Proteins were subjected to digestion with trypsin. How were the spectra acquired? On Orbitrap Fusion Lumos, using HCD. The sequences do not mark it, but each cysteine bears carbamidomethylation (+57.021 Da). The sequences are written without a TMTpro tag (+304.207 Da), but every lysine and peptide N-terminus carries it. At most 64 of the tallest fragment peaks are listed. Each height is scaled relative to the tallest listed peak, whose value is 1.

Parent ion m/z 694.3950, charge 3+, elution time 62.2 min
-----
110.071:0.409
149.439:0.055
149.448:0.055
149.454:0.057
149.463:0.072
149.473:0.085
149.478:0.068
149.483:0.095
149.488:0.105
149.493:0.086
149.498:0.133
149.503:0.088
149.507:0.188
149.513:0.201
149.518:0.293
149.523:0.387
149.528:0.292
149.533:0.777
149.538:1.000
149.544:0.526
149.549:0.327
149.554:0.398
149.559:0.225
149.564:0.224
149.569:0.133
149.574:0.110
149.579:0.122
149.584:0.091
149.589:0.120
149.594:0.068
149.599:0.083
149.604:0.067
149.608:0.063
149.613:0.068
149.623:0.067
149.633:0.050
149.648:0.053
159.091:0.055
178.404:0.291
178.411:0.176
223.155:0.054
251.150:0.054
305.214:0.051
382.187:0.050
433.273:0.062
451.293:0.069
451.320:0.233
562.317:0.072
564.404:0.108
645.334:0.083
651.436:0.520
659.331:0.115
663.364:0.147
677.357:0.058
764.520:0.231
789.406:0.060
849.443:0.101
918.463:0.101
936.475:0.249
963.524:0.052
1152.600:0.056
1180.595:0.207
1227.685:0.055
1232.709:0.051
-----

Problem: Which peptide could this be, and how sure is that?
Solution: QETWSPFHISLK
Confidence: very high

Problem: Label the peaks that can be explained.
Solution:
651.436,y(3)
110.071,H immonium
936.475,b(5)
451.320,y(1)
764.520,y(4)
1180.595,b(7)
663.364,b(3)
659.331,b(8)^2
564.404,y(2)
918.463,b(5)-18
849.443,b(4)
562.317,b(2)
451.293,y(5)^2
433.273,b(1)
1152.600,a(7)
159.091,W immonium
305.214,tag ion
382.187,int PFH

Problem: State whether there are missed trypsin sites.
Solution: Missed cleavages: none.

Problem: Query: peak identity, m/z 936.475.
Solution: m/z 936.475 = b(5); the first 5 residues (QETWS), charge 1+.

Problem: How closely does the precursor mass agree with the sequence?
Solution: The deviation from the calculated m/z of 694.3940 is +1.4 ppm.

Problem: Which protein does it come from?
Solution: Chromatin-remodeling ATPase INO80 (INO80, Q9ULG1), residues 825 to 836.